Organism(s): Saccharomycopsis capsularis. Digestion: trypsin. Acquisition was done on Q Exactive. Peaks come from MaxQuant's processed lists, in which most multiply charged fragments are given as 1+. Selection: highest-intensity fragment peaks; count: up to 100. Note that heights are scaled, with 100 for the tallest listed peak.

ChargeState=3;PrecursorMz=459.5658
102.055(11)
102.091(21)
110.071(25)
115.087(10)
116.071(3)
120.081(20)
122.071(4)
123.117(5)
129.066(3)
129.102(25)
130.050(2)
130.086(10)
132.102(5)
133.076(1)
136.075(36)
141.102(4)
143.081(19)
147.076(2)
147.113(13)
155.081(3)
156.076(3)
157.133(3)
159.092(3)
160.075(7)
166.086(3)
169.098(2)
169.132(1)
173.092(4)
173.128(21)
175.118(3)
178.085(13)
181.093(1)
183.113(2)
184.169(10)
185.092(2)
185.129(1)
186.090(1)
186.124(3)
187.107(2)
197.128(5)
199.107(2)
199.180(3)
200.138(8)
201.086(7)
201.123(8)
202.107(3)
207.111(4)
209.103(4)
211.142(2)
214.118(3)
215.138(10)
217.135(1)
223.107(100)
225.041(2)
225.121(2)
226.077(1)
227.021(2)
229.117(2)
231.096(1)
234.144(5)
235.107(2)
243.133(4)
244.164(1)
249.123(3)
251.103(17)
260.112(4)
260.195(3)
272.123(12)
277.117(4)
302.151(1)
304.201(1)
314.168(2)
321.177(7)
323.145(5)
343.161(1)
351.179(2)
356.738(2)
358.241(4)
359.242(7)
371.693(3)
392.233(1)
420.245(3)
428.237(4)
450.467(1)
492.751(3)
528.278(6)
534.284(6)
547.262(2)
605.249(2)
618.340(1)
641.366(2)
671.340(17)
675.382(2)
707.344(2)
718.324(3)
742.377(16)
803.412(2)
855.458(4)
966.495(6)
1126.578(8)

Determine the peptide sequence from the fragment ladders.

From precursor m/z 459.5658 and charge 3+, the neutral mass comes to 1375.676 Da.

y ions in order from the C-terminus, measured from water plus a proton (19.018):
y1 147.113: +128.095 = K
y2 234.144: +87.031 = S
y3 321.177: +87.033 = S
y4 420.245: +99.068 = V
y5 534.284: +114.039 = N
y6 671.340: +137.056 = H
y7 742.377: +71.037 = A
y8 855.458: +113.081 = L/I
y? 1126.578: +271.120 = a gap consistent with D + R
Difference between MH+ and the last y ion: 250.10 = a gap consistent with S + Y

Together the steps give <gap 250.10><gap 271.120>LAHNVSSK, with each open stretch written as its mass. Mass does not tell L from I, so L stands for either.

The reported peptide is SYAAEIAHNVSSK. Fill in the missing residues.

- SY: calculated 250.095, observed 250.10
- AAE: calculated 271.117, observed 271.120
The whole peptide comes to 1375.673 Da, against 1375.676 measured.

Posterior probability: 99%
Peaks accounted for: 102.06 -> Imm-E, 110.07 -> Imm-H, 115.09 -> internal-AA-CO, 129.10 -> y1-H2O, 130.09 -> y1-NH3, 136.08 -> Imm-Y, 143.08 -> internal-AA, 147.11 -> y1, 157.13 -> internal-IA-CO, 169.10 -> internal-VS-H2O, 173.09 -> internal-AE-CO, 185.13 -> internal-IA, 186.12 -> internal-NV-CO, 187.11 -> internal-VS, 201.09 -> internal-AE, 207.11 -> internal-YA-CO, 209.10 -> internal-AH, 214.12 -> internal-NV, 215.14 -> internal-EI-CO, 223.11 -> a2, 225.12 -> internal-EI-H2O, 234.14 -> y2, 235.11 -> internal-YA, 243.13 -> internal-EI, 251.10 -> b2, 272.12 -> internal-AAE, 314.17 -> internal-AEI, 321.18 -> y3, 323.15 -> internal-AHN, 351.18 -> internal-HNV, 371.69 -> y7^2+, 420.25 -> y4, 428.24 -> y8^2+, 492.75 -> y9^2+, 528.28 -> y10^2+, 534.28 -> y5, 671.34 -> y6, 742.38 -> y7, 855.46 -> y8, 966.50 -> y9-H2O, 1126.58 -> y11